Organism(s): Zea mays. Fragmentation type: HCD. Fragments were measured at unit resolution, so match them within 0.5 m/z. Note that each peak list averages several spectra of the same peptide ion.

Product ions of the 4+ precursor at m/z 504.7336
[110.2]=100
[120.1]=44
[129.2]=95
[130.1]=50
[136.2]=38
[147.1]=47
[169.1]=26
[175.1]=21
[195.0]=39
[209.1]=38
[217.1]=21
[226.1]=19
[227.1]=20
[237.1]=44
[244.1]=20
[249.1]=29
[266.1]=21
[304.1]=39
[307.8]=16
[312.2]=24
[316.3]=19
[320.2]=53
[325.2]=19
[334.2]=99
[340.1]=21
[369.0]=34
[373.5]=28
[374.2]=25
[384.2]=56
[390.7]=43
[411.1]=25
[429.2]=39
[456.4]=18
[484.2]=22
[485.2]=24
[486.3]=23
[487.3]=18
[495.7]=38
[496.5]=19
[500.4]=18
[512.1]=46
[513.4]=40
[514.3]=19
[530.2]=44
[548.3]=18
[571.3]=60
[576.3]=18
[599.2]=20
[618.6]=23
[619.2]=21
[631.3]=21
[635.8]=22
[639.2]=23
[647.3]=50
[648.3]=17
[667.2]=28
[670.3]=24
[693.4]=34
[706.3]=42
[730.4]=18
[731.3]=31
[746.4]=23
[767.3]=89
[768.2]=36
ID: HGAYTHLMDDEDKENLK
Estimated confidence: 0.99
Elemental formula: C85H130N24O31S; Calculated monoisotopic mass: 2014.9055 Da; Cleavages seen: 13 of 16; Order taken from the database: H1-G2, K13-E14, N15-L16
What each peak is:
110.2: immonium H
129.2: y1-H2O+
136.2: immonium Y
147.1: y1+
195.0: b2+
266.1: b3+
316.3: y5++
334.2: b6++
374.2: y3+
390.7: b7++
411.1: b4-H2O+
429.2: b4+
456.4: b8++
485.2: y4-H2O+
495.7: y8++
500.4: parent-H2O++++
530.2: b5+
571.3: b10++
619.2: y10++
631.3: y5+
635.8: b11++
667.2: b6+
693.4: b12++
746.4: y6+